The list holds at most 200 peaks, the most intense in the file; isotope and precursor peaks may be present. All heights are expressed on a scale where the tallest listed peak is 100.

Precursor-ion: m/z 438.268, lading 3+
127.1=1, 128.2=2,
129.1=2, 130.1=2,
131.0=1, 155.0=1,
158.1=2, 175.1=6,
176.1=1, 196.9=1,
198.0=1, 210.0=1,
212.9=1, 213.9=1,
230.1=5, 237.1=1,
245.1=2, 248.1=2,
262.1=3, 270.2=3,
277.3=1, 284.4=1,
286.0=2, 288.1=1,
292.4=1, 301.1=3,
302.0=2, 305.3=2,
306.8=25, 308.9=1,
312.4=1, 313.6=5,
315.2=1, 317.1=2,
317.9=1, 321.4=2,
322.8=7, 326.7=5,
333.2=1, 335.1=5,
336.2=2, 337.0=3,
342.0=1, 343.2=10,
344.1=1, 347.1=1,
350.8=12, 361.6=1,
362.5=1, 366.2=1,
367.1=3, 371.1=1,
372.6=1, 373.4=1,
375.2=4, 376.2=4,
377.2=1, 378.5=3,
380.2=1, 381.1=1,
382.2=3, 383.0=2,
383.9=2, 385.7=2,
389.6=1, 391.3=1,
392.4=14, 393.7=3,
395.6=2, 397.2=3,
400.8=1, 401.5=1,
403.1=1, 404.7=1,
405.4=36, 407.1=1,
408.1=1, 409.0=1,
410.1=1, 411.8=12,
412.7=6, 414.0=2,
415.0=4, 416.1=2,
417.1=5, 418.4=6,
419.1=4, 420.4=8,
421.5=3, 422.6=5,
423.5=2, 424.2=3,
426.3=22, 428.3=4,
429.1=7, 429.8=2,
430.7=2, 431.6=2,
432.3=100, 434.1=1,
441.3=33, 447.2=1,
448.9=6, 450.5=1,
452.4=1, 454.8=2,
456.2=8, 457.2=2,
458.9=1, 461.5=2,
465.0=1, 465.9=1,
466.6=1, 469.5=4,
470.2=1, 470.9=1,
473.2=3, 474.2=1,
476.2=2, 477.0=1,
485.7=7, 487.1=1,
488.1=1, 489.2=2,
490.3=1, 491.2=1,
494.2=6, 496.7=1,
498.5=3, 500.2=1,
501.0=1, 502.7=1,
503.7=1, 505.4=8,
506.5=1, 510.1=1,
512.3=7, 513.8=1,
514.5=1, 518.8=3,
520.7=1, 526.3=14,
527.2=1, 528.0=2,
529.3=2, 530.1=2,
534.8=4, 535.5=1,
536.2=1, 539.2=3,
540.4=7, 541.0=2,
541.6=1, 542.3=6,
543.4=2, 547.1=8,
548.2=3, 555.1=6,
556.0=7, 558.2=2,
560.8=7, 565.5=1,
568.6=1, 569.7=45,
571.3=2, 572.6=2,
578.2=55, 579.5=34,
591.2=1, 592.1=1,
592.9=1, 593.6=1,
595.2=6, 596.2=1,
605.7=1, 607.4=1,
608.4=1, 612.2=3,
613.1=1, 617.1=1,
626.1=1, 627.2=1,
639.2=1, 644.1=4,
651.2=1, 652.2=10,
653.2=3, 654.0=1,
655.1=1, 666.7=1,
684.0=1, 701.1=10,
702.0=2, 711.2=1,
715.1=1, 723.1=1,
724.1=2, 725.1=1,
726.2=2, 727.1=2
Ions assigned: 175.1 (y1), 262.1 (y2), 547.1 (y5), 644.1 (y6), 701.1 (y7), 343.2 (b1), 456.2 (b2), 306.8 (b3^2), 441.3 (b6^2), 526.3 (b8^2), 569.7 (b9^2), 428.3 (a2), 457.2 (b2+i), 548.2 (y5+i), 702.0 (y7+i)
Candidates, best first: {"[TMT6plex]-ILRGPDGLSR": "near certain, 99%"}
PTMs: a TMT 6/10/11-plex tag on the N-terminus
Chemical formula: C54[13C]4H102N17[15N]O16
Calculated mass: 1311.7826 Da
Share of listed intensity explained: 21%
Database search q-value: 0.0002
Neutral mass: 1311.782 Da
Residues the ladder does not order: G7-L8

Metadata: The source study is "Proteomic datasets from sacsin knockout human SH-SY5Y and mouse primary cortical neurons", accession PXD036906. Source species: Mus musculus. The enzyme used for digestion was trypsin. Note that fragmentation was by CID. Fragment tolerance: 0.5 m/z.